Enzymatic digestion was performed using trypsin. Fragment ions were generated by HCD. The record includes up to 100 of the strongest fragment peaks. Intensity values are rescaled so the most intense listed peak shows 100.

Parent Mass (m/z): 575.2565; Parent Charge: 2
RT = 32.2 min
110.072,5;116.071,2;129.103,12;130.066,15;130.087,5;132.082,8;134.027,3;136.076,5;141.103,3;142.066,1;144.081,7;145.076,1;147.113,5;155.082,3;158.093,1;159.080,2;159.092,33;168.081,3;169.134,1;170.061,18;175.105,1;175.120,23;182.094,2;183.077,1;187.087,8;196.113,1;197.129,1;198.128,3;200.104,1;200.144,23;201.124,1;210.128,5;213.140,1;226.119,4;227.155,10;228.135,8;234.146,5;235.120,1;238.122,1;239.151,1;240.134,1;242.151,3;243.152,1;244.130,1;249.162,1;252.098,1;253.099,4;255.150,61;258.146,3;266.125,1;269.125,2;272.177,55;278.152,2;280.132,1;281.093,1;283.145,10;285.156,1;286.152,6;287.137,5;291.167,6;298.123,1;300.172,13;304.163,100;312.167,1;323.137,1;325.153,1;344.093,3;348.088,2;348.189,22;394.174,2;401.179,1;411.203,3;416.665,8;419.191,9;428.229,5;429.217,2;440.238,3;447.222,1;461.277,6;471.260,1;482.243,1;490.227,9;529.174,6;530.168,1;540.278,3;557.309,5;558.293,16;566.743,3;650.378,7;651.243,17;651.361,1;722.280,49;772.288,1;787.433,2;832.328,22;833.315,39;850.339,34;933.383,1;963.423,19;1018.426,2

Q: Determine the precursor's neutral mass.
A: Using (m/z − 1.00728) × 2, the mass is 1148.498 Da.

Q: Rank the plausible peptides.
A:
1) WLQ[Deamidated]AC[Carbamidomethyl]ADER	near certain, 99%

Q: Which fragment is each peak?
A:
- y1-NH3, 158.09
- Imm-W, 159.09
- y1, 175.12
- a2, 272.18
- y2-H2O, 286.15
- y2-NH3, 287.14
- b2, 300.17
- y2, 304.16
- y3-H2O, 401.18
- b3-H2O, 411.20
- y7-H2O++, 416.67
- y3, 419.19
- b3, 429.22
- b4-H2O, 482.24
- y4, 490.23
- parent-NH3++, 566.74
- y7-H2O, 832.33
- y7-NH3, 833.32
- y7, 850.34
- y8, 963.42

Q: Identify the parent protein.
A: Spermatogenesis-associated protein 13 (SPATA13, Q96N96), residues 552 to 560.

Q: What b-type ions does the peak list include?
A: b2 and b3.

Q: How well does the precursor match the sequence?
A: theoretical_mz=575.2533; error=+5.6 ppm.

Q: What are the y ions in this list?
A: y1, y2, y3, y4, y7 and y8.